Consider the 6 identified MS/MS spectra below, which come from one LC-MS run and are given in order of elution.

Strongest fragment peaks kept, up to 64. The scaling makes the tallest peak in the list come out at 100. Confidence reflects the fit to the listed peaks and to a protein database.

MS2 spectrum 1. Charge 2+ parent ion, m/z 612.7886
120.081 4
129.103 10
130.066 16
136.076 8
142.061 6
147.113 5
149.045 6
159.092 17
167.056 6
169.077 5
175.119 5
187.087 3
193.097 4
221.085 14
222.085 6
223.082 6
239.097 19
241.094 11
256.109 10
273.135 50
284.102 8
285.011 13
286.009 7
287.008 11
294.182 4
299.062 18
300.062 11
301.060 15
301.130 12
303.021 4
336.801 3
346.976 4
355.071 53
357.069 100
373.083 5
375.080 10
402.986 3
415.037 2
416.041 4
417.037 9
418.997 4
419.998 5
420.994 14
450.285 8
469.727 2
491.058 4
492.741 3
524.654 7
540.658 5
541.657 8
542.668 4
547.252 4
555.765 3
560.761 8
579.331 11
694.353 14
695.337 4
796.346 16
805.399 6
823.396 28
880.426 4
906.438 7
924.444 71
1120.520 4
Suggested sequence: NWTEDEFRK, probability 0.99
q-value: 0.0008
Precursor neutral mass: 1223.563 Da
Stretches of unproven order: F7-R8
Fragment matches:
120.081 4 imm. F
129.103 10 y1-H2O
130.066 16 ?
136.076 8 ?
142.061 6 ?
147.113 5 y1
149.045 6 ?
159.092 17 imm. W
167.056 6 ?
169.077 5 ?
175.119 5 ?
187.087 3 ?
193.097 4 ?
221.085 14 ?
222.085 6 ?
223.082 6 ?
239.097 19 ?
241.094 11 ?
256.109 10 ?
273.135 50 a2
284.102 8 b2-NH3
285.011 13 ?
286.009 7 ?
287.008 11 ?
294.182 4 ?
299.062 18 ?
300.062 11 ?
301.060 15 ?
301.130 12 b2
303.021 4 ?
336.801 3 ?
346.976 4 ?
355.071 53 ?
357.069 100 ?
373.083 5 ?
375.080 10 ?
402.986 3 ?
415.037 2 ?
416.041 4 ?
417.037 9 ?
418.997 4 ?
419.998 5 ?
420.994 14 ?
450.285 8 y3
469.727 2 ?
491.058 4 ?
492.741 3 ?
524.654 7 ?
540.658 5 ?
541.657 8 ?
542.668 4 ?
547.252 4 y8-NH3++
555.765 3 y8++
560.761 8 ?
579.331 11 y4
694.353 14 y5
695.337 4 ?
796.346 16 ?
805.399 6 ?
823.396 28 y6
880.426 4 ?
906.438 7 y7-H2O
924.444 71 y7
1120.520 4 ?

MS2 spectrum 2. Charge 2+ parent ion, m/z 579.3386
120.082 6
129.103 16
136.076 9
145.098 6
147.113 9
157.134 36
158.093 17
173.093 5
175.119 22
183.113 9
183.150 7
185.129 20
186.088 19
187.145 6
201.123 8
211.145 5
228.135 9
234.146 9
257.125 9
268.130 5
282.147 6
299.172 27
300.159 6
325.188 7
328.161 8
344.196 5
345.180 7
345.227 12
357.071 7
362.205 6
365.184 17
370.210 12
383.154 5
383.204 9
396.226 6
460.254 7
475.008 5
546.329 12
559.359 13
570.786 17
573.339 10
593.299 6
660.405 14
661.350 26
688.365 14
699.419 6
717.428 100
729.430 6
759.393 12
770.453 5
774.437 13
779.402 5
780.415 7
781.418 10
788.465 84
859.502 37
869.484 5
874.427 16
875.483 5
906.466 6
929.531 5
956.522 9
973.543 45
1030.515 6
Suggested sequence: ALNAAGTSAILR, probability 0.99
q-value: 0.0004
Precursor neutral mass: 1156.663 Da
Stretches of unproven order: A1-L2, S8-L11
Fragment matches:
120.082 6 ?
129.103 16 ?
136.076 9 ?
145.098 6 ?
147.113 9 ?
157.134 36 a2
158.093 17 y1-NH3
173.093 5 ?
175.119 22 y1
183.113 9 ?
183.150 7 ?
185.129 20 b2
186.088 19 internal NA
187.145 6 ?
201.123 8 ?
211.145 5 ?
228.135 9 internal LN
234.146 9 ?
257.125 9 internal NAA
268.130 5 ?
282.147 6 b3-NH3
299.172 27 b3
300.159 6 ?
325.188 7 ?
328.161 8 ?
344.196 5 ?
345.180 7 ?
345.227 12 ?
357.071 7 ?
362.205 6 ?
365.184 17 ?
370.210 12 b4
383.154 5 ?
383.204 9 ?
396.226 6 ?
460.254 7 ?
475.008 5 ?
546.329 12 ?
559.359 13 y5
570.786 17 ?
573.339 10 ?
593.299 6 ?
660.405 14 y6
661.350 26 ?
688.365 14 ?
699.419 6 y7-H2O
717.428 100 y7
729.430 6 ?
759.393 12 ?
770.453 5 y8-H2O
774.437 13 ?
779.402 5 ?
780.415 7 ?
781.418 10 ?
788.465 84 y8
859.502 37 y9
869.484 5 ?
874.427 16 ?
875.483 5 ?
906.466 6 ?
929.531 5 ?
956.522 9 y10-NH3
973.543 45 y10
1030.515 6 ?

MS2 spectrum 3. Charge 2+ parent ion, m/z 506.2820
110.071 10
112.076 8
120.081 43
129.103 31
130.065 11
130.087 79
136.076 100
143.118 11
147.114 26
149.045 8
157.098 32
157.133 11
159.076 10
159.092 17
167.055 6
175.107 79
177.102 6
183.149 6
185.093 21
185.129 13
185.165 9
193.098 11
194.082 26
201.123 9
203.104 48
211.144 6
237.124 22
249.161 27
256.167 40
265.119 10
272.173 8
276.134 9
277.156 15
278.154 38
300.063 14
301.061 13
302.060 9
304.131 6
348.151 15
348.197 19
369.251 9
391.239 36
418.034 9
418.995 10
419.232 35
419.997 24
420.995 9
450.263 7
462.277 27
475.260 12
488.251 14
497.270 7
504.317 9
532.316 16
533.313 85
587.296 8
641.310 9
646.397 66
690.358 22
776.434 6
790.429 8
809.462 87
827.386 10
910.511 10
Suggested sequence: TTYIAALMK, probability 0.99
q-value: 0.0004
Precursor neutral mass: 1010.549 Da
Stretches of unproven order: none
Fragment matches:
110.071 10 ?
112.076 8 ?
120.081 43 ?
129.103 31 y1-H2O
130.065 11 ?
130.087 79 y1-NH3
136.076 100 imm. Y
143.118 11 ?
147.114 26 y1
149.045 8 ?
157.098 32 ?
157.133 11 internal IA-CO
159.076 10 ?
159.092 17 ?
167.055 6 ?
175.107 79 a2
177.102 6 ?
183.149 6 ?
185.093 21 b2-H2O
185.129 13 internal IA
185.165 9 ?
193.098 11 ?
194.082 26 ?
201.123 9 ?
203.104 48 b2
211.144 6 ?
237.124 22 internal TY-CO
249.161 27 internal YI-CO
256.167 40 internal IAA
265.119 10 internal TY
272.173 8 ?
276.134 9 ?
277.156 15 internal YI
278.154 38 y2
300.063 14 ?
301.061 13 ?
302.060 9 ?
304.131 6 ?
348.151 15 ?
348.197 19 ?
369.251 9 internal IAAL
391.239 36 y3
418.034 9 ?
418.995 10 ?
419.232 35 internal YIAA
419.997 24 ?
420.995 9 ?
450.263 7 ?
462.277 27 y4
475.260 12 ?
488.251 14 ?
497.270 7 ?
504.317 9 ?
532.316 16 ?
533.313 85 y5
587.296 8 ?
641.310 9 ?
646.397 66 y6
690.358 22 ?
776.434 6 ?
790.429 8 ?
809.462 87 y7
827.386 10 ?
910.511 10 y8

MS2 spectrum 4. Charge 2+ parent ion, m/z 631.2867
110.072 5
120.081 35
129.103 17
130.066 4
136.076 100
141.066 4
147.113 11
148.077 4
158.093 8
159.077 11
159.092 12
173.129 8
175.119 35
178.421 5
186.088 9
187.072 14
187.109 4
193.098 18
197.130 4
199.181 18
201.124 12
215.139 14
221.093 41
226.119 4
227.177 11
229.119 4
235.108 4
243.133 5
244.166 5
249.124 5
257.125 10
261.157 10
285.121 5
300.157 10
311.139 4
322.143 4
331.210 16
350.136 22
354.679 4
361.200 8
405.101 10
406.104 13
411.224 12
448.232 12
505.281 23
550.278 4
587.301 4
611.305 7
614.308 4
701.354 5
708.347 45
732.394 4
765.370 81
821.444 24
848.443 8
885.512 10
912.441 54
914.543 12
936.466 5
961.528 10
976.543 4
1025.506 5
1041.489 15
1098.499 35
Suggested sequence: YGEFGPYSWR, probability 0.99
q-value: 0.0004
Precursor neutral mass: 1260.559 Da
Stretches of unproven order: P6-Y7
Fragment matches:
110.072 5 ?
120.081 35 imm. F
129.103 17 ?
130.066 4 ?
136.076 100 imm. Y
141.066 4 ?
147.113 11 ?
148.077 4 ?
158.093 8 y1-NH3
159.077 11 internal GE-CO
159.092 12 imm. W
173.129 8 ?
175.119 35 y1
178.421 5 ?
186.088 9 ?
187.072 14 internal GE
187.109 4 ?
193.098 18 a2
197.130 4 ?
199.181 18 ?
201.124 12 ?
215.139 14 ?
221.093 41 b2
226.119 4 ?
227.177 11 ?
229.119 4 ?
235.108 4 ?
243.133 5 ?
244.166 5 ?
249.124 5 ?
257.125 10 ?
261.157 10 ?
285.121 5 ?
300.157 10 ?
311.139 4 ?
322.143 4 a3
331.210 16 ?
350.136 22 b3
354.679 4 y5++
361.200 8 y2
405.101 10 ?
406.104 13 ?
411.224 12 ?
448.232 12 y3
505.281 23 ?
550.278 4 ?
587.301 4 ?
611.305 7 ?
614.308 4 ?
701.354 5 ?
708.347 45 y5
732.394 4 ?
765.370 81 y6
821.444 24 ?
848.443 8 ?
885.512 10 ?
912.441 54 y7
914.543 12 ?
936.466 5 ?
961.528 10 ?
976.543 4 ?
1025.506 5 ?
1041.489 15 y8
1098.499 35 y9

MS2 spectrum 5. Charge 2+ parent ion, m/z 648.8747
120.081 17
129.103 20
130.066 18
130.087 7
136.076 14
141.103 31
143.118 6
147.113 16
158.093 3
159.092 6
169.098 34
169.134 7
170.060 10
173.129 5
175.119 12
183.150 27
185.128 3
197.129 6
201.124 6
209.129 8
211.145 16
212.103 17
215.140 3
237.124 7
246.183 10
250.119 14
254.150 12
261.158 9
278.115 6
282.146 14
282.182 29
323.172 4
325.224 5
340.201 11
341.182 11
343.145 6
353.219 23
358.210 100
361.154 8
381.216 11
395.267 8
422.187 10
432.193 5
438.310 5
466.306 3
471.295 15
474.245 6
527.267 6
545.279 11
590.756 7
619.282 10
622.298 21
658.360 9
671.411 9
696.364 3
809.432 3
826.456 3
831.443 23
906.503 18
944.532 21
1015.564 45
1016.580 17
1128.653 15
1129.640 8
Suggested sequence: APIALC(cam)SLLPNK, probability 0.99
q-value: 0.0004
Precursor neutral mass: 1295.735 Da
Stretches of unproven order: A1-P2, S7-L8
Fragment matches:
120.081 17 ?
129.103 20 y1-H2O
130.066 18 ?
130.087 7 y1-NH3
136.076 14 ?
141.103 31 a2
143.118 6 ?
147.113 16 y1
158.093 3 ?
159.092 6 ?
169.098 34 b2
169.134 7 ?
170.060 10 ?
173.129 5 internal SL-CO
175.119 12 ?
183.150 27 internal PI-CO
185.128 3 internal IA
197.129 6 ?
201.124 6 internal SL
209.129 8 ?
211.145 16 internal PI
212.103 17 internal PN
215.140 3 ?
237.124 7 ?
246.183 10 ?
250.119 14 ?
254.150 12 ?
261.158 9 y2
278.115 6 ?
282.146 14 ?
282.182 29 b3
323.172 4 ?
325.224 5 a4
340.201 11 y3-H2O
341.182 11 y3-NH3
343.145 6 internal LC(cam)S-H2O
353.219 23 b4
358.210 100 y3
361.154 8 internal LC(cam)S
381.216 11 ?
395.267 8 internal PIAL
422.187 10 ?
432.193 5 internal ALC(cam)S
438.310 5 a5
466.306 3 b5
471.295 15 y4
474.245 6 ?
527.267 6 ?
545.279 11 ?
590.756 7 ?
619.282 10 ?
622.298 21 ?
658.360 9 ?
671.411 9 y6
696.364 3 ?
809.432 3 ?
826.456 3 b8
831.443 23 y7
906.503 18 ?
944.532 21 y8
1015.564 45 y9
1016.580 17 ?
1128.653 15 y10
1129.640 8 ?

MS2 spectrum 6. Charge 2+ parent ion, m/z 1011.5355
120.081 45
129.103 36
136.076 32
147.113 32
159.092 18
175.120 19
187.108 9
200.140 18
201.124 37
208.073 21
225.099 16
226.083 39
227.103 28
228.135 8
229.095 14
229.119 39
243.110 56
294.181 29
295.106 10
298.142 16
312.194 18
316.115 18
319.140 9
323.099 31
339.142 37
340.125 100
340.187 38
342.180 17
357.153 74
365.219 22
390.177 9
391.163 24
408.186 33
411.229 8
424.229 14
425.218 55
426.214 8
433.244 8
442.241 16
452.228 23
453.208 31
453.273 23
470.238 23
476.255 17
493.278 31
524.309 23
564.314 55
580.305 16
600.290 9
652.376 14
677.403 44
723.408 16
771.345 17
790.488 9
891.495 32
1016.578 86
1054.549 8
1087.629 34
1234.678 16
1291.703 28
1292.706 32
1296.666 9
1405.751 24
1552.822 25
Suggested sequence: QNNIFNGFAPEILAQAFK, probability 0.90
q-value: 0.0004
Precursor neutral mass: 2021.056 Da
Stretches of unproven order: Q1-N2, P10-E11
Fragment matches:
120.081 45 imm. F
129.103 36 y1-H2O
136.076 32 ?
147.113 32 y1
159.092 18 ?
175.120 19 ?
187.108 9 ?
200.140 18 internal NI-CO
201.124 37 ?
208.073 21 ?
225.099 16 b2-H2O
226.083 39 b2-NH3
227.103 28 internal PE
228.135 8 internal NI
229.095 14 internal NN
229.119 39 ?
243.110 56 b2
294.181 29 y2
295.106 10 ?
298.142 16 internal APE
312.194 18 ?
316.115 18 ?
319.140 9 internal FNG
323.099 31 ?
339.142 37 b3-H2O
340.125 100 b3-NH3
340.187 38 internal PEI
342.180 17 internal NNI
357.153 74 b3
365.219 22 y3
390.177 9 internal NGFA
391.163 24 ?
408.186 33 ?
411.229 8 ?
424.229 14 ?
425.218 55 ?
426.214 8 ?
433.244 8 ?
442.241 16 a4
452.228 23 b4-H2O
453.208 31 b4-NH3
453.273 23 internal PEIL
470.238 23 b4
476.255 17 y4-NH3
493.278 31 y4
524.309 23 internal PEILA
564.314 55 y5
580.305 16 ?
600.290 9 ?
652.376 14 ?
677.403 44 y6
723.408 16 ?
771.345 17 b7-NH3
790.488 9 y7
891.495 32 ?
1016.578 86 y9
1054.549 8 ?
1087.629 34 y10
1234.678 16 y11
1291.703 28 y12
1292.706 32 y12 isotope
1296.666 9 ?
1405.751 24 y13
1552.822 25 y14

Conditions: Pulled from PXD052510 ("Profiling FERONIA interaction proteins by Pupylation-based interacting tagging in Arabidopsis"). Organism: Arabidopsis thaliana. Anti-FLAG immunoprecipitation of pupylated proteins, SDS-PAGE, in-gel trypsin digestion, C18 tip cleanup; Easy-nLC 1200 C18 42-min gradient, Orbitrap Fusion Lumos DDA, label-free quantification in Proteome Discoverer 2.2. Conditions of this sample: strain: Col-0; extract: anti-FLAG immunoprecipitation of pupylated proteins. Digestion enzyme: trypsin. Spectra from Orbitrap Fusion Lumos, fragmentation method HCD.